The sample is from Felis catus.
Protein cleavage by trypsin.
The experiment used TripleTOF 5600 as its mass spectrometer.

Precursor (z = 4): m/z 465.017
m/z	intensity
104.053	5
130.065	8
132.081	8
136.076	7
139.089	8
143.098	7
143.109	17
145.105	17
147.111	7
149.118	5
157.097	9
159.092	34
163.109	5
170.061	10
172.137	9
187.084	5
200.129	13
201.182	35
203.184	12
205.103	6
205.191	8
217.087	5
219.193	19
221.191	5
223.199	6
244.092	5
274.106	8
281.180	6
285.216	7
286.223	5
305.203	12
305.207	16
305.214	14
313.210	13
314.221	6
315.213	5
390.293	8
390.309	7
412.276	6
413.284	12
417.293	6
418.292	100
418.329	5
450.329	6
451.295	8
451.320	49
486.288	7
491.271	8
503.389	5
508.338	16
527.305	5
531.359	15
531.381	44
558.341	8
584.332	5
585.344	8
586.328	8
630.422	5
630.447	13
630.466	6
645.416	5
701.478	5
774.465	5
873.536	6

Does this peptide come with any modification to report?
Yep: an iTRAQ 8-plex tag on the N-terminus and an iTRAQ 8-plex tag on K12.

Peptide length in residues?
Number of residues: 12.

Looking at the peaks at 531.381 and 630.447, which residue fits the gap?
Spacing 99.066 -> valine (V), residue mass 99.068.

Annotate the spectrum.
104.053: imm(M) | 244.092: internal-AGD | 305.214: intact tag | 390.309: a1 | 418.292: b1 | 451.320: y1 | 503.389: a2 | 531.381: b2 | 630.447: b3 | 701.478: b4 | 873.536: b6

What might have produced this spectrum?
(+304.21)-ILVAGDTMDSVK(+304.21) - 0.99

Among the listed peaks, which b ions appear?
b1, b2, b3, b4 and b6.